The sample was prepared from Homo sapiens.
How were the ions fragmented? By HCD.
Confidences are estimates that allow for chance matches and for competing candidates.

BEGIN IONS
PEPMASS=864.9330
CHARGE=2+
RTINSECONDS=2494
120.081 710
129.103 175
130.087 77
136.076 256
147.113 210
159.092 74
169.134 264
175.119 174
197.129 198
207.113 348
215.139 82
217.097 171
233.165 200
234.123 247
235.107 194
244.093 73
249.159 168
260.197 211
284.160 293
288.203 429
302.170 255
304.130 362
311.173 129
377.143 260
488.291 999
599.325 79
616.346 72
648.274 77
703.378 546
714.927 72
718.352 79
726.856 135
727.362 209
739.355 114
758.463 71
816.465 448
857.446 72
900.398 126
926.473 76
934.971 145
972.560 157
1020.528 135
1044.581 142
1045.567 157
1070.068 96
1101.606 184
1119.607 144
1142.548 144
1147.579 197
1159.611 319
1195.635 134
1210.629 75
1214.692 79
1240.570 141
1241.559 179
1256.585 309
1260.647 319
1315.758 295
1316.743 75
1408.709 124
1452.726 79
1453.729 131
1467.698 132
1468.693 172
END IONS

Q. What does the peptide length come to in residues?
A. Length: 15 residues.

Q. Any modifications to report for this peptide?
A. Modifications to report: none.

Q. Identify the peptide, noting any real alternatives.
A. FSSFTDDIISQPMLK
Estimated probability: 0.99
Other contenders: n/a

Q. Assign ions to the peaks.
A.
mz,ion
120.081,imm F
129.103,y1-H2O
130.087,y1-NH3
147.113,y1
207.113,a2
217.097,b2-H2O
235.107,b2
260.197,y2
304.130,b3-H2O
488.291,y4
599.325,y5-NH3
616.346,y5
703.378,y6
739.355,y13-NH3 2+
816.465,y7
1044.581,y9
1159.611,y10
1241.559,b11
1260.647,y11